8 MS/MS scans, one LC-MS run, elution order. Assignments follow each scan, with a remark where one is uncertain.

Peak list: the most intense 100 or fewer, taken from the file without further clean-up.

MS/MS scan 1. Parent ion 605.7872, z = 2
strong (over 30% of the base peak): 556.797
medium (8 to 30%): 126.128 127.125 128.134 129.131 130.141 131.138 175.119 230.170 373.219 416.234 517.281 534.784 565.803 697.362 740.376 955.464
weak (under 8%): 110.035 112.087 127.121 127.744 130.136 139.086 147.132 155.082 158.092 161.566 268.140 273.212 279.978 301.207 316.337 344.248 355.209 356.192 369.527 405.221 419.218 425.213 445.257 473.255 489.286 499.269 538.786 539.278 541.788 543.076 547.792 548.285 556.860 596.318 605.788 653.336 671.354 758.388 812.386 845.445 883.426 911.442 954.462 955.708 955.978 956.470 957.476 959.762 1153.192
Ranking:
1. [TMT6plex]-ADTPGS[Phospho]PTR: 98%
Error: +0.4 ppm
Ions assigned: imm(R-NH3) at 112.087 | reporter ion at 126.128 | reporter ion at 127.121 | reporter ion at 127.125 | reporter ion at 128.134 | reporter ion at 129.131 | reporter ion at 130.136 | reporter ion at 130.141 | reporter ion at 131.138 | int. PG at 155.082 | y1-NH3 at 158.092 | y1 at 175.119 | cleaved tag at 230.170 | a1 at 273.212 | b1 at 301.207 | y3-H2O at 355.209 | y3-NH3 at 356.192 | y3 at 373.219 | b2 at 416.234 | a3 at 489.286 | b3-H2O at 499.269 | b3 at 517.281 | parent-H3PO4++ at 556.797 | b4-H2O at 596.318 | parent++ at 605.788 | b5 at 671.354 | y7-H3PO4 at 697.362 | b6-H3PO4 at 740.376 | y8-H3PO4 at 812.386

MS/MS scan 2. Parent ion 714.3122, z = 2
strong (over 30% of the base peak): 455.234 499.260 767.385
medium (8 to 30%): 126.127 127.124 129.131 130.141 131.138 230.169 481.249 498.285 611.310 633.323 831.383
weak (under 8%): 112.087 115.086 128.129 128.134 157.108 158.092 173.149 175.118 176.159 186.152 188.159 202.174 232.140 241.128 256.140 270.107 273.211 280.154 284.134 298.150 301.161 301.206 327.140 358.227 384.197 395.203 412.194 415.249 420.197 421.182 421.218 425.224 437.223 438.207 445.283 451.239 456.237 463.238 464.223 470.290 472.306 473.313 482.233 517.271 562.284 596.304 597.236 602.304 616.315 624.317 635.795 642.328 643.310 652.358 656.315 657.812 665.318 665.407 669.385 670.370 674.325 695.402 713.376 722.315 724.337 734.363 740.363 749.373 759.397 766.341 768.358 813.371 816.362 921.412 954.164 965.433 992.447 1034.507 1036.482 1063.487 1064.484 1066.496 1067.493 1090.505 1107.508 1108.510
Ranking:
1. [TMT6plex]-AGGM[Oxidation]PGDPTS[Phospho]GR: 75%
2. [TMT6plex]-AGGM[Oxidation]PGDPT[Phospho]SGR: 20%
Ions assigned (top candidate): imm(R-NH3) at 112.087 | reporter ion at 126.127 | reporter ion at 127.124 | reporter ion at 128.129 | reporter ion at 128.134 | reporter ion at 129.131 | reporter ion at 130.141 | reporter ion at 131.138 | y1-H2O at 157.108 | y1-NH3 at 158.092 | y1 at 175.118 | cleaved tag at 230.169 | y2 at 232.140 | int. PGD at 270.107 | a1 at 273.211 | y3-H3PO4 at 301.161 | b1 at 301.206 | b2 at 358.227 | b3 at 415.249 | b4-CH4SO at 498.285 | y5-H3PO4 at 499.260 | b4 at 562.284 | y5 at 597.236 | b6-CH4SO at 652.358 | parent-H3PO4++ at 665.318 | b7-CH4SO at 767.385 | y8-H3PO4 at 768.358 | b7-H2O at 813.371 | b7 at 831.383

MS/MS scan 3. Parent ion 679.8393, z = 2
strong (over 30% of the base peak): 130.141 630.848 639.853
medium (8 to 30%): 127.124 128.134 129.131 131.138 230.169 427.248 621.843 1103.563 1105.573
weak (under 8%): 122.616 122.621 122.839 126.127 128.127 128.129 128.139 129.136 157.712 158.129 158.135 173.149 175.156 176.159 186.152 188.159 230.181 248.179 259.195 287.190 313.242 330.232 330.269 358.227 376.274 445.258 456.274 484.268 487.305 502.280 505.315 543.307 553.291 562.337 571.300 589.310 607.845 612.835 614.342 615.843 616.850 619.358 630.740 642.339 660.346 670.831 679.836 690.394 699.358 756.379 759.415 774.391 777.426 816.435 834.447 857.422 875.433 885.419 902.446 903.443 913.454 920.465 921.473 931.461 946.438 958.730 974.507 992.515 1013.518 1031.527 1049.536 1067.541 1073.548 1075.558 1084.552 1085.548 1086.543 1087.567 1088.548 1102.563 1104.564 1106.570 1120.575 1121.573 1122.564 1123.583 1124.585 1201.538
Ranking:
1. [TMT6plex]-GAS[Phospho]GSAGGEK[TMT6plex]: 98%
Error: -0.3 ppm
Ions assigned: reporter ion at 126.127 | reporter ion at 127.124 | reporter ion at 128.127 | reporter ion at 128.129 | reporter ion at 128.134 | reporter ion at 128.139 | reporter ion at 129.131 | reporter ion at 129.136 | reporter ion at 130.141 | reporter ion at 131.138 | cleaved tag at 230.169 | a1 at 259.195 | b1 at 287.190 | a2 at 330.232 | b2 at 358.227 | y1 at 376.274 | b3-H3PO4 at 427.248 | b4-H3PO4 at 484.268 | y2-H2O at 487.305 | y2 at 505.315 | y3 at 562.337 | b5-H3PO4 at 571.300 | y4 at 619.358 | parent-H3PO4++ at 630.848 | b6-H3PO4 at 642.339 | parent-H2O++ at 670.831 | parent++ at 679.836 | y5 at 690.394 | b7-H3PO4 at 699.358 | b8-H3PO4 at 756.379 | y6-H2O at 759.415 | y6 at 777.426 | y7-H2O at 816.435 | y7 at 834.447 | b9-H3PO4 at 885.419 | y9-H3PO4 at 974.507

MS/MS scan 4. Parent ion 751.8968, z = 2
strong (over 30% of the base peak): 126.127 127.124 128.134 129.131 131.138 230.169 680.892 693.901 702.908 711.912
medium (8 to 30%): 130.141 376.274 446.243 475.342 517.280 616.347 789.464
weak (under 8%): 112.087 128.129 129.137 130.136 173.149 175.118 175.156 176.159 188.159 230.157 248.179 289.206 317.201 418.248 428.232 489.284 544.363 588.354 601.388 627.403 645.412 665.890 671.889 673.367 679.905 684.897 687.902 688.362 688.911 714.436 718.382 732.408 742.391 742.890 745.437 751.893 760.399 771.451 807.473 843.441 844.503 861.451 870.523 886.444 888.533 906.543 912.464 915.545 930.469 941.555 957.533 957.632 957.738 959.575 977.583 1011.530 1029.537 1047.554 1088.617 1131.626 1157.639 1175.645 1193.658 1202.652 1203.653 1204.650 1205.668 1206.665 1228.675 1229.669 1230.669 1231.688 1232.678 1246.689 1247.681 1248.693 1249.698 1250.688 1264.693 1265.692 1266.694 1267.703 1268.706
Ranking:
1. [TMT6plex]-SEAVGSTS[Phospho]VK[TMT6plex]: 98%
Error: -0.3 ppm
Ions assigned: reporter ion at 126.127 | reporter ion at 127.124 | reporter ion at 128.129 | reporter ion at 128.134 | reporter ion at 129.131 | reporter ion at 129.137 | reporter ion at 130.136 | reporter ion at 130.141 | reporter ion at 131.138 | cleaved tag at 230.169 | a1 at 289.206 | b1 at 317.201 | y1 at 376.274 | a2 at 418.248 | b2-H2O at 428.232 | b2 at 446.243 | y2 at 475.342 | a3 at 489.284 | b3 at 517.280 | y3-H3PO4 at 544.363 | a4 at 588.354 | b4 at 616.347 | y4-H3PO4 at 645.412 | b5 at 673.367 | parent-H3PO4++ at 702.908 | a6 at 732.408 | b6-H2O at 742.391 | parent-H2O++ at 742.890 | parent++ at 751.893 | b6 at 760.399 | y6-H3PO4 at 789.464 | b7-H2O at 843.441 | b7 at 861.451 | y7-H3PO4 at 888.533 | b8-H3PO4 at 930.469 | y8-H3PO4 at 959.575 | b9-H3PO4 at 1029.537 | y9-H3PO4 at 1088.617

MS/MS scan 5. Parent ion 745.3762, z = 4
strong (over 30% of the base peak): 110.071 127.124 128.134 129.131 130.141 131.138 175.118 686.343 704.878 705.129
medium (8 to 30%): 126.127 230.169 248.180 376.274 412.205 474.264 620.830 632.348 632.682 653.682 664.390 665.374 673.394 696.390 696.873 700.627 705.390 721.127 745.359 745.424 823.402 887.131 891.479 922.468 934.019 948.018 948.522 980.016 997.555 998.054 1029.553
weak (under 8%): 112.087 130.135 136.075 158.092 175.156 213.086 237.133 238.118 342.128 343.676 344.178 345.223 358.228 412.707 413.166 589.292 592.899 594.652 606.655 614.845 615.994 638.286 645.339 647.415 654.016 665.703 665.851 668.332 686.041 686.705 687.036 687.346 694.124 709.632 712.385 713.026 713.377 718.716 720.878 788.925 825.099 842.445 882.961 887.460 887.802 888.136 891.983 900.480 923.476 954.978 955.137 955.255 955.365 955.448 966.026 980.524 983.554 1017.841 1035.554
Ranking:
1. [TMT6plex]-GM[Oxidation]AEEK[TMT6plex]S[Phospho]DRGGTAVLVHPDEAVR: 75%
2. [TMT6plex]-GM[Oxidation]AEEK[TMT6plex]SDRGGT[Phospho]AVLVHPDEAVR: 15%
Ions assigned (top candidate): imm(H) at 110.071 | imm(R-NH3) at 112.087 | reporter ion at 126.127 | reporter ion at 127.124 | reporter ion at 128.134 | reporter ion at 129.131 | reporter ion at 130.135 | reporter ion at 130.141 | reporter ion at 131.138 | y1-NH3 at 158.092 | y1 at 175.118 | cleaved tag at 230.169 | int. PDE at 342.128 | y6++ at 343.676 | y6++ M+1 at 344.178 | y3 at 345.223 | y7++ at 412.205 | y7++ M+1 at 412.707 | int. PDEA at 413.166 | y4 at 474.264 | y5 at 589.292 | y12-NH3++ at 645.339 | y6-H2O at 668.332 | y6 at 686.343 | y6 M+1 at 687.346 | parent-H3PO4++++ at 720.878 | parent-H3PO4++++ M+1 at 721.127 | y15++ at 788.925 | y7 at 823.402 | y8 at 922.468 | y8 M+1 at 923.476 | b15-H3PO4++ at 980.016 | b15-H3PO4++ M+1 at 980.524 | b16-H3PO4++ at 1029.553 | y9 at 1035.554

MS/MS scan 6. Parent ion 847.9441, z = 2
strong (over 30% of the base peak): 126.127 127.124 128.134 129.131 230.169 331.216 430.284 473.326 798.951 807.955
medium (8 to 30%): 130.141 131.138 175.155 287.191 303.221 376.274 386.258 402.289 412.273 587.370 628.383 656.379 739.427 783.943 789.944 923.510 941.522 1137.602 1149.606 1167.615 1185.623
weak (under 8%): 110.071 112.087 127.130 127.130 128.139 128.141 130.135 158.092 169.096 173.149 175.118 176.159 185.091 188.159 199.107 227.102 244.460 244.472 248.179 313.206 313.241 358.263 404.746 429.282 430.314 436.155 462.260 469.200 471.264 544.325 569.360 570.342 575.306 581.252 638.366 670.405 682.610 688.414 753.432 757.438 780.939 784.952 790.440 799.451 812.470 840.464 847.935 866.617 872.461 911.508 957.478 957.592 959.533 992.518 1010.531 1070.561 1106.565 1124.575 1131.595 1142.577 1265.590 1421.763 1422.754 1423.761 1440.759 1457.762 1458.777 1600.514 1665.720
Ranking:
1. [TMT6plex]-TVPEPSS[Phospho]TNPK[TMT6plex]: 80%
2. [TMT6plex]-TVPEPSST[Phospho]NPK[TMT6plex]: 15%
Ions assigned (top candidate): reporter ion at 126.127 | reporter ion at 127.124 | reporter ion at 127.130 | reporter ion at 127.130 | reporter ion at 128.134 | reporter ion at 128.139 | reporter ion at 128.141 | reporter ion at 129.131 | reporter ion at 130.135 | reporter ion at 130.141 | reporter ion at 131.138 | int. PS at 185.091 | int. PE-CO at 199.107 | int. PE at 227.102 | cleaved tag at 230.169 | a1 at 303.221 | b1 at 331.216 | y1-H2O at 358.263 | y1 at 376.274 | a2 at 402.289 | b2-H2O at 412.273 | b2 at 430.284 | y7-H3PO4++ at 471.264 | y2 at 473.326 | y3-H2O at 569.360 | y3-NH3 at 570.342 | y3 at 587.370 | a4 at 628.383 | b4-H2O at 638.366 | b4 at 656.379 | y4-H2O at 670.405 | y4 at 688.414 | b5 at 753.432 | y5-H3PO4 at 757.438 | parent-H3PO4++ at 798.951 | parent-H3PO4++ M+1 at 799.451 | a6 at 812.470 | b6 at 840.464 | parent++ at 847.935 | y7-H3PO4 at 941.522 | b8-H3PO4 at 1010.531 | y8-H3PO4 at 1070.561 | b9-H3PO4 at 1124.575 | y9-H3PO4 at 1167.615 | y9 at 1265.590

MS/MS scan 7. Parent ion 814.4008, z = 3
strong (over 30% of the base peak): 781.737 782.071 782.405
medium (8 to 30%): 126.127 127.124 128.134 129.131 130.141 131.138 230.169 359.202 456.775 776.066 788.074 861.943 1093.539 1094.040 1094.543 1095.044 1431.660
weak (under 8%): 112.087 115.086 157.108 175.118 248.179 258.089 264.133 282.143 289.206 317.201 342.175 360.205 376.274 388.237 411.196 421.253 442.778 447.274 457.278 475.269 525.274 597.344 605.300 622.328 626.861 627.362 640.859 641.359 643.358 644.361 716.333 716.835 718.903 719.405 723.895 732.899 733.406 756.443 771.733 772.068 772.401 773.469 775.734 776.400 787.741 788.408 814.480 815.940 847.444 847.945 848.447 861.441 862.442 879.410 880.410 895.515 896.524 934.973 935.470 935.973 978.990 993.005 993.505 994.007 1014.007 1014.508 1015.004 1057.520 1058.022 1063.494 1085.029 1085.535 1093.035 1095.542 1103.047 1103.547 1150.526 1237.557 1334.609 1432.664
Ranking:
1. [TMT6plex]-SASPALRPPSSPSPC[Carbamidomethyl]PPS[Phospho]PSR: 99%
Error: +1.3 ppm
Ions assigned: imm(R-NH3) at 112.087 | reporter ion at 126.127 | reporter ion at 127.124 | reporter ion at 128.134 | reporter ion at 129.131 | reporter ion at 130.141 | reporter ion at 131.138 | y1-H2O at 157.108 | y1 at 175.118 | cleaved tag at 230.169 | int. PPS-H2O at 264.133 | int. PPS at 282.143 | a1 at 289.206 | b1 at 317.201 | y3-NH3 at 342.175 | y3 at 359.202 | y3 M+1 at 360.205 | b2 at 388.237 | a3 at 447.274 | b7++ at 456.775 | b7++ M+1 at 457.278 | b3 at 475.269 | y5-H3PO4 at 525.274 | b10++ at 597.344 | y6-H3PO4 at 622.328 | b11++ at 640.859 | b11++ M+1 at 641.359 | b5 at 643.358 | b5 M+1 at 644.361 | y14-H3PO4++ at 716.333 | y14-H3PO4++ M+1 at 716.835 | b13-H2O++ at 723.895 | b13++ at 732.899 | b13++ M+1 at 733.406 | b6 at 756.443 | parent-H3PO4+++ at 781.737 | parent-H3PO4+++ M+1 at 782.071 | parent-H3PO4+++ M+2 at 782.405 | b15++ at 861.441 | b15++ M+1 at 861.943 | b15++ M+2 at 862.442 | y8-H3PO4 at 879.410 | y8-H3PO4 M+1 at 880.410 | b7-NH3 at 895.515 | b7-NH3 M+1 at 896.524 | y18-H3PO4++ at 934.973 | y18-H3PO4++ M+1 at 935.470 | y18-H3PO4++ M+2 at 935.973 | b18-H3PO4++ at 993.005 | y20-H3PO4++ at 1014.007 | y20-H3PO4++ M+1 at 1014.508 | y20-H3PO4++ M+2 at 1015.004 | y10-H3PO4 at 1063.494 | y11-H3PO4 at 1150.526 | y12-H3PO4 at 1237.557 | y13-H3PO4 at 1334.609 | y14-H3PO4 at 1431.660 | y14-H3PO4 M+1 at 1432.664

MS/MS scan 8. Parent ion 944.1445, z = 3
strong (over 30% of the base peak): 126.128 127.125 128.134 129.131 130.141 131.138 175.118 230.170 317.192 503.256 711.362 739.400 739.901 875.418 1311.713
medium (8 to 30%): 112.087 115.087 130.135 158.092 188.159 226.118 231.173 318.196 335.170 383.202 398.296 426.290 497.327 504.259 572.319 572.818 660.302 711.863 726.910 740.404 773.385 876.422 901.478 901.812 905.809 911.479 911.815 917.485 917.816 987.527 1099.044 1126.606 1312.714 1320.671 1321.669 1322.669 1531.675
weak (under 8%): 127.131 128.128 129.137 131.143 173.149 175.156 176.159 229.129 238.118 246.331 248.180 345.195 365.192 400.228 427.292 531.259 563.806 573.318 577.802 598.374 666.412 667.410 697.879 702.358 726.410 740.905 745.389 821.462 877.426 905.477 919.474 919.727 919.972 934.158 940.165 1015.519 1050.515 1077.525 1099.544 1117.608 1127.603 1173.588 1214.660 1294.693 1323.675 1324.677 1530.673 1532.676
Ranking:
1. [TMT6plex]-DGEELPQRPST[Phospho]PPPQAPQPVPQR: 90%
2. [TMT6plex]-DGEELPQRPS[Phospho]TPPPQAPQPVPQR: 5%
Error: +3.6 ppm
Ions assigned (top candidate): imm(R-NH3) at 112.087 | reporter ion at 126.128 | reporter ion at 127.125 | reporter ion at 127.131 | reporter ion at 128.128 | reporter ion at 128.134 | reporter ion at 129.131 | reporter ion at 129.137 | reporter ion at 130.135 | reporter ion at 130.141 | reporter ion at 131.138 | reporter ion at 131.143 | y1-NH3 at 158.092 | y1 at 175.118 | cleaved tag at 230.170 | cleaved tag M+1 at 231.173 | b1 at 345.195 | y3-NH3 at 383.202 | y3 at 400.228 | b3 at 531.259 | b8++ at 577.802 | b4 at 660.302 | y13-H3PO4++ at 697.879 | b11-H3PO4++ at 711.362 | b11-H3PO4++ M+1 at 711.863 | a5 at 745.389 | b5 at 773.385 | y7 at 821.462 | parent-H3PO4+++ at 911.479 | parent-H3PO4+++ M+1 at 911.815 | y10 at 1117.608 | y11 at 1214.660 | y12-NH3 at 1294.693 | y12 at 1311.713 | y12 M+1 at 1312.714 | b10-H2O at 1320.671 | b10-H2O M+1 at 1321.669 | b10-H2O M+2 at 1322.669 | b10-H2O M+3 at 1323.675

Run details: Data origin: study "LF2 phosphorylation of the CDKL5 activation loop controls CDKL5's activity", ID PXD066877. organism=Chlamydomonas reinhardtii. The sample: method: TMT 6-plex, Q Exactive Plus. Proteolysis was carried out with trypsin. The technique used to fragment the peptides was HCD.